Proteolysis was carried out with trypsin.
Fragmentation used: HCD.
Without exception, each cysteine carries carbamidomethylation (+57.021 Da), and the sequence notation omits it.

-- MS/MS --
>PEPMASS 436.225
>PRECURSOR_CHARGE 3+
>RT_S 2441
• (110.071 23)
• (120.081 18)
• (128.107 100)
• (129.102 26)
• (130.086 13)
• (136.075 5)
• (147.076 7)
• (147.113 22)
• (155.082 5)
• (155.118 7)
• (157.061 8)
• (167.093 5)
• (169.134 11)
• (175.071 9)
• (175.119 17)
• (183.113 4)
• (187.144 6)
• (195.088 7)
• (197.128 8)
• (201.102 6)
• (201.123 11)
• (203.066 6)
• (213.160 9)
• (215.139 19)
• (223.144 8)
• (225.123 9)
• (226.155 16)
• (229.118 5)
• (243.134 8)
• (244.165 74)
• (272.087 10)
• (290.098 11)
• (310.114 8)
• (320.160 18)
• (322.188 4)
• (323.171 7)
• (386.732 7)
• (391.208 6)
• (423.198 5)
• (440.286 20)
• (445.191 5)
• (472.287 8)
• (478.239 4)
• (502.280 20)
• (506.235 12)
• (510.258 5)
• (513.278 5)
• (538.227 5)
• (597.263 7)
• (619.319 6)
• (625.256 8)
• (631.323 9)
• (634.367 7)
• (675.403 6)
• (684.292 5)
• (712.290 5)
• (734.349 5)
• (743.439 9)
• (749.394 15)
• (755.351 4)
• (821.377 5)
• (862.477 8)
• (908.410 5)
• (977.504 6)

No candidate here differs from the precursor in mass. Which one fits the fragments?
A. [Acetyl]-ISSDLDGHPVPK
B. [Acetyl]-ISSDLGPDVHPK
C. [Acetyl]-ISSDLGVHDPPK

The answer is A.

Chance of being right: 99%
Assigned peaks:
H immonium 110.071
a1 128.107
y1-H2O 129.102
y1-NH3 130.086
internal-SS-CO 147.076
y1 147.113
internal-SS-H2O 157.061
internal-GH-CO 167.093
internal-PV-CO 169.134
internal-SS 175.071
internal-GH 195.088
internal-PV 197.128
internal-DL-CO 201.123
internal-SD 203.066
a2 215.139
b2-H2O 225.123
y2-H2O 226.155
internal-DL 229.118
b2 243.134
y2 244.165
internal-SSD-H2O 272.087
internal-SSD 290.098
internal-DGH 310.114
internal-GHPV 391.208
internal-LDGH 423.198
y4 440.286
b4 445.191
y6 634.367
y7 749.394
y8 862.477
y9 977.504